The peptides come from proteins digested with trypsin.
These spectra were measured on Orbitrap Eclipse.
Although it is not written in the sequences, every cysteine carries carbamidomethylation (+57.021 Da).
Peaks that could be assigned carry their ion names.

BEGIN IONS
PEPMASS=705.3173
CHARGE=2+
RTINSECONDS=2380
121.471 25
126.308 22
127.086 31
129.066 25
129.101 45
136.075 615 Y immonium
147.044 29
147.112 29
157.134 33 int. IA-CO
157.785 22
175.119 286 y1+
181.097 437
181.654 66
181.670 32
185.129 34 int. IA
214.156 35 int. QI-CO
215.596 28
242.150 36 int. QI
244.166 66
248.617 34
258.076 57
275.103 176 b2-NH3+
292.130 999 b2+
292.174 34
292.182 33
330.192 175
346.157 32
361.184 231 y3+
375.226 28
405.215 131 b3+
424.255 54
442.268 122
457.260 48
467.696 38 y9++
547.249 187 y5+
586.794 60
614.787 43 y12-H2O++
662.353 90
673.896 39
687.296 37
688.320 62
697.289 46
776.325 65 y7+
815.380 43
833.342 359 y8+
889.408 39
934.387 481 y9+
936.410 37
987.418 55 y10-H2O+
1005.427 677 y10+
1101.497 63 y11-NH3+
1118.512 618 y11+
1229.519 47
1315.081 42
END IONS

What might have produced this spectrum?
{"YQIATGNDADADR": "99%"}

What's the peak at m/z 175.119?
The signal at m/z 175.119 corresponds to y1+, namely the last residue (R), charge 1+.

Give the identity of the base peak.
At m/z 292.130: b2+, corresponding to the first 2 residues (YQ), charge 1+.

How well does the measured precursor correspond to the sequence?
The calculated m/z equals 705.3182; accordingly, the error equals -1.3 ppm.

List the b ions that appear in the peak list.
b2 and b3.